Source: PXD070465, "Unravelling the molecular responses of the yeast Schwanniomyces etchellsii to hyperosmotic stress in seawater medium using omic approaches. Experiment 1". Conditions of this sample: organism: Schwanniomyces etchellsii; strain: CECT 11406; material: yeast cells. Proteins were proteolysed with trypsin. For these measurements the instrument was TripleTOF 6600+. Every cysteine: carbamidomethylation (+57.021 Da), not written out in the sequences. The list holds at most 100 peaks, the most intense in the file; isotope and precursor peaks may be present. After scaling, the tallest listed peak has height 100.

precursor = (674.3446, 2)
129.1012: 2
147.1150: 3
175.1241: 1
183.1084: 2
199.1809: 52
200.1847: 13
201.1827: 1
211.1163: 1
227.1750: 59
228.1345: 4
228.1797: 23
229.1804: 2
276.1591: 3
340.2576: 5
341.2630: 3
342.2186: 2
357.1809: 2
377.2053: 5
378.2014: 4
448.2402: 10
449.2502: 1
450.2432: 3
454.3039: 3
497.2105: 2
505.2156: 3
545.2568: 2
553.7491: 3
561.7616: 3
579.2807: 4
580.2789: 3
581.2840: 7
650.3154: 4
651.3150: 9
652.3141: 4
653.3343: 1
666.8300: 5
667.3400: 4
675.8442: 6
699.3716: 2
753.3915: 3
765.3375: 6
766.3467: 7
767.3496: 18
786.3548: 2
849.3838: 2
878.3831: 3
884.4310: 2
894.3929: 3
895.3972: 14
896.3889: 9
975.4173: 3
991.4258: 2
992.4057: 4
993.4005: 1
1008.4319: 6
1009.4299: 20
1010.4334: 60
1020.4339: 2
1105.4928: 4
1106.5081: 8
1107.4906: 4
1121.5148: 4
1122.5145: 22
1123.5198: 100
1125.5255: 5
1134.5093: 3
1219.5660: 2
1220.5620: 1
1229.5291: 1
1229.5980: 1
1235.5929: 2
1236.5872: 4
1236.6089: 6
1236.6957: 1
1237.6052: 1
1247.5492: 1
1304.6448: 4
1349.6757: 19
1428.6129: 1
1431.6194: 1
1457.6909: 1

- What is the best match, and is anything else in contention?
  1) LLLNEDAMATEK | 0.99

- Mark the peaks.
  129.1012	y1-H2O
147.1150	y1
199.1809	a2
200.1847	a2 13C
227.1750	b2
228.1797	b2 13C
229.1804	b2 13C2
276.1591	y2
340.2576	b3
377.2053	y3
448.2402	y4
454.3039	b4
579.2807	y5
650.3154	y6
765.3375	y7
894.3929	y8
1008.4319	y9
1121.5148	y10